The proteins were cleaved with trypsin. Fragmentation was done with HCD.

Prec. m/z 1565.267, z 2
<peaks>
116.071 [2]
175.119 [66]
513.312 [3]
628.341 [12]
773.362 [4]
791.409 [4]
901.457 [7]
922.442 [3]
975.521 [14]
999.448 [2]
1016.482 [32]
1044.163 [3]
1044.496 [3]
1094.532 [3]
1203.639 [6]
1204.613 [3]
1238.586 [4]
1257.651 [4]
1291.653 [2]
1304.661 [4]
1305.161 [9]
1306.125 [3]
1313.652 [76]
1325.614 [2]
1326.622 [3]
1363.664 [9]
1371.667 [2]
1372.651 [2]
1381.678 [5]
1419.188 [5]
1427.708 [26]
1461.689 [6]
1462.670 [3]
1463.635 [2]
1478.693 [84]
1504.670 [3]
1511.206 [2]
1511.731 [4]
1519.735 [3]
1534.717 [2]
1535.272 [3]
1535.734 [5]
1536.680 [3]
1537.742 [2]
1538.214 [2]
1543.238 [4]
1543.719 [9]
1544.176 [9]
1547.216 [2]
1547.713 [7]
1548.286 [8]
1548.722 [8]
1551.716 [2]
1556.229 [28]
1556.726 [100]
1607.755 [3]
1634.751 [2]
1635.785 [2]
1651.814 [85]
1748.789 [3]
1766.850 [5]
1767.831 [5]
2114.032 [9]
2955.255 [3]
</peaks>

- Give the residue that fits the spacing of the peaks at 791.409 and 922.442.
  The spacing of 131.033 matches methionine (M), whose residue mass is 131.040.

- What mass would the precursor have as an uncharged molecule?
  3128.519 Da, calculated as (m/z − 1.00728) × 2.

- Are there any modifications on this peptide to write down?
  Yes. Reportable: carbamidomethylation on C1 and deamidation on N12.

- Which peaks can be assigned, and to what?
  175.119: y1+
513.312: DIRK internal
628.341: y6+
773.362: b6+
791.409: y7+
901.457: b7+
922.442: y8+
999.448: b8-NH3+
1016.482: b8+
1238.586: y12+
1304.661: y24-H2O++
1305.161: y24-NH3++
1313.652: y24++
1325.614: y13+
1326.622: y13+ isotope
1363.664: b11+
1419.188: y26-NH3++
1427.708: y26++
1461.689: b12-NH3+
1478.693: b12+
1519.735: y15-H2O+
1556.229: parent-H2O++
1556.726: parent-NH3++
1651.814: y16+
1766.850: y17+
2114.032: y20+

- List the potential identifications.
  C[Carbamidomethyl]DIDIRKDLYAN[Deamidated]NVLSGGTTMYPGIADR
Certainty: very strong, 99%

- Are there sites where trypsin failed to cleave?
  The sequence shows 2: after R6 and K7.

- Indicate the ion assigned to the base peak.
  m/z 1556.726 is assigned as parent-NH3++, that is, the whole peptide after loss of ammonia.